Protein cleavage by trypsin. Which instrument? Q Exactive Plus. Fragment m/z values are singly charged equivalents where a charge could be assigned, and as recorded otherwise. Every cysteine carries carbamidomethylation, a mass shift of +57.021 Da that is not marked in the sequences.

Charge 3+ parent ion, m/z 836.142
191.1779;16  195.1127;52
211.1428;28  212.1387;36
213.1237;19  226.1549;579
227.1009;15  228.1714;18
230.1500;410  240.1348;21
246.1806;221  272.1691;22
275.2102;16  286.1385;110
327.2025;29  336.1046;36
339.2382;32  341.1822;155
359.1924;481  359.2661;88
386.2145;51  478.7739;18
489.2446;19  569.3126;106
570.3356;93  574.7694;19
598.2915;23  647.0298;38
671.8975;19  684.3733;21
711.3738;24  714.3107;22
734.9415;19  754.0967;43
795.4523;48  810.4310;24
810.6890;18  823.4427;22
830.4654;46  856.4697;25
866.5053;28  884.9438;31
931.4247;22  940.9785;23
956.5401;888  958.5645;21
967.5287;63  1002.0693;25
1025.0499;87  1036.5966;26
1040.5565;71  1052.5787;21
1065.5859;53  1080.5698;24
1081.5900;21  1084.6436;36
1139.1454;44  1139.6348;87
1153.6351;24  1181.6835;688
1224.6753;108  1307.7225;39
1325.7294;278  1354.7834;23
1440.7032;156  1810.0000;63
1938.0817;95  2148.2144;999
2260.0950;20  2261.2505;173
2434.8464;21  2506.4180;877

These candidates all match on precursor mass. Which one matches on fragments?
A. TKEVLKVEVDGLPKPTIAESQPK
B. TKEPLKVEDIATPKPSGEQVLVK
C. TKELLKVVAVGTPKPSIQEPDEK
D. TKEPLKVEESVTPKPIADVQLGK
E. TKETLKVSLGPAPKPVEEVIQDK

Option: B; peptide: TKEPLKVEDIATPKPSGEQVLVK. In terms of matched b and y ions, the counts are 4 for A, 18 for B, 4 for C, 6 for D and 4 for E.

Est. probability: 0.99
Fragment assignments:
int PL	211.1428
b2-H2O	212.1387
b2-NH3	213.1237
int PK	226.1549
int EP	227.1009
y2-H2O	228.1714
b2	230.1500
y2	246.1806
int TPK	327.2025
int PLK	339.2382
b3-H2O	341.1822
b3	359.1924
y3	359.2661
y9^2	478.7739
prec-NH3^3	830.4654
y9	956.5401
b19^2	1025.0499
b9	1040.5565
b20-H2O^2	1065.5859
y10	1084.6436
y21^2	1139.1454
b10	1153.6351
y11	1181.6835
b11	1224.6753
b12-H2O	1307.7225
b12	1325.7294
y17	1810.0000
y18	1938.0817
y20	2148.2144
b21	2261.2505
prec	2506.4180